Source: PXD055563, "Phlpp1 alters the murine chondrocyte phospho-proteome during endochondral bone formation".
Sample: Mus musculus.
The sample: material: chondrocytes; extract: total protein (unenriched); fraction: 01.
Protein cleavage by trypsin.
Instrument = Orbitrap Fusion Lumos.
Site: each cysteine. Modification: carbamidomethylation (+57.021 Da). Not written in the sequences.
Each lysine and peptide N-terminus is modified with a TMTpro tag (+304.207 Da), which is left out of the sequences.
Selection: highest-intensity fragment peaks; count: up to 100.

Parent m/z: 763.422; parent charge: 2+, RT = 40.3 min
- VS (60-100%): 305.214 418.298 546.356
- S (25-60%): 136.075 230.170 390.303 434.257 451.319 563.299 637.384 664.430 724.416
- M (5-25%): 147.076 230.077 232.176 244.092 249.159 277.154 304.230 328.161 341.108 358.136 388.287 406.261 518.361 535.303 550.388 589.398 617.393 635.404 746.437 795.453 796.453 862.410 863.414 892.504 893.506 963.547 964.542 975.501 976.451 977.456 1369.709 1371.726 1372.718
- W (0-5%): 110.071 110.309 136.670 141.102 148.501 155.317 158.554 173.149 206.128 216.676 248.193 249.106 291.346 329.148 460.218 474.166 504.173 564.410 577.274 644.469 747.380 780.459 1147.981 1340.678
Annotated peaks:
y1 +K 451.319
y2 +V 550.388
y3 +N 664.430
y6 +PSN[Deamidated] 963.547
b1 +E 434.257
b2 +E 563.299
b4 +PS 747.380
b5 +N[Deamidated] 862.410
b6 +N 976.451
a1 406.261
a2 535.303
intact tag 305.214
b6 iso1 977.456
Best hit: EEPSN[Deamidated]NVK
Conf.: almost certain
Mods: deamidation on N5 | Molecular formula: C53[13C]14H110N12[15N]4O23 | Theoretical neutral mass: 1524.8281 Da | Intensity explained: 30% | Cleavages seen: 6 of 7 | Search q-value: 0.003 | Protein: Importin subunit beta-1 (Kpnb1, P70168) | Protein's organism: Mus musculus | Measured neutral mass: 1524.829 Da | Residues whose order the peaks leave open: P3-S4